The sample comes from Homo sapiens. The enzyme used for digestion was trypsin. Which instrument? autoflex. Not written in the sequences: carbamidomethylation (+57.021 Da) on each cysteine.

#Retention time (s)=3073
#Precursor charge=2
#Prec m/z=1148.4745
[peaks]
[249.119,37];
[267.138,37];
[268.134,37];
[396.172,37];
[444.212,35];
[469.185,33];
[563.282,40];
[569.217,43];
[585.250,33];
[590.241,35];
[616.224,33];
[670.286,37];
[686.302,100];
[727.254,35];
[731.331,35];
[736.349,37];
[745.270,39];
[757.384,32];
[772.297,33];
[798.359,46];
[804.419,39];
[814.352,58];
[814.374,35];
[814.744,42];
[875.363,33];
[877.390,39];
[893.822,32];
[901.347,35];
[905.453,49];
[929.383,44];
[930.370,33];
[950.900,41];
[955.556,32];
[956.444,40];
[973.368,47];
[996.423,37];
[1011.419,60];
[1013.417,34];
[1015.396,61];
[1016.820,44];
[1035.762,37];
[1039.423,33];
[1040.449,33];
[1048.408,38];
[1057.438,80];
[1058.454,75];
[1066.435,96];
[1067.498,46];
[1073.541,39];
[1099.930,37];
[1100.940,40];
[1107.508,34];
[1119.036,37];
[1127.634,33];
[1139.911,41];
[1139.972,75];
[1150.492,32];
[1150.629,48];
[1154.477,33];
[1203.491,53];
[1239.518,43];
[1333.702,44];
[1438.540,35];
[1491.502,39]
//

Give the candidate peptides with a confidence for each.
PEETQTQDQPMEEEEVETF, near certain

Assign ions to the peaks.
{"267.138": "y(2)", "396.172": "y(3)", "1011.419": "y(8)", "1239.518": "y(10)", "585.250": "b(5)", "686.302": "b(6)", "814.352": "b(7)", "929.383": "b(8)", "1057.438": "b(9)", "1154.477": "b(10)", "249.119": "y(2)-H2O", "1039.423": "b(9)-H2O", "1139.972": "precursor-NH3++", "616.224": "internal PMEEE", "745.270": "internal PMEEEE"}

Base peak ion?
The m/z 686.302 peak is b(6), meaning the first 6 residues (PEETQT), charge 1+.

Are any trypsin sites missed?
Count: 0.

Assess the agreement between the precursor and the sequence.
Theoretical m/z 1148.4759; mass error -1.2 ppm.

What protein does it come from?
Heat shock protein HSP 90-alpha A2 (HSP90AA2P, Q14568), residues 2 to 20; number of other genes with the same peptide: 1.